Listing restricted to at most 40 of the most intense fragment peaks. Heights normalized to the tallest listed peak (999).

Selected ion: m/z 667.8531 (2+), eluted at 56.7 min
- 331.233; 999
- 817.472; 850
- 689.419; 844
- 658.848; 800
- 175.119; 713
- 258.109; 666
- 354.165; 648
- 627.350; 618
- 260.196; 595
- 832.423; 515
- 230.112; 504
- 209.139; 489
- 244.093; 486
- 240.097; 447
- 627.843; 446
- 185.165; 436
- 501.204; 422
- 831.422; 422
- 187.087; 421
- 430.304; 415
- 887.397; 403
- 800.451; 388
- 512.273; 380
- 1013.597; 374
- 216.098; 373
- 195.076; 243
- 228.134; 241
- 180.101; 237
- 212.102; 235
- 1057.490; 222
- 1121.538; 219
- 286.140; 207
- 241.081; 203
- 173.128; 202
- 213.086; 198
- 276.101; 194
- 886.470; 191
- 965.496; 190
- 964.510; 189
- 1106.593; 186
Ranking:
- QELM(ox)QSTAVAIK - 99%
Calculated mass: 1333.6912 Da; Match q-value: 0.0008; Residues the ladder does not order: Q1-E2, S6-A8, I11-K12
Fragment matches:
ion	m/z
int(QS)	216.098
a2	230.112
b2-H2O	240.097
b2-NH3	241.081
b2	258.109
y2	260.196
int(M(ox)Q)	276.101
y3	331.233
b3-NH3	354.165
y4	430.304
b4-NH3	501.204
prec-H2O++	658.848
y7	689.419
y8-NH3	800.451
y8	817.472
b8-H2O	887.397
y9	964.510
y10-CH4SO	1013.597
b10-H2O	1057.490

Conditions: Proteolytic enzyme: trypsin. The measurements were made on Orbitrap Fusion.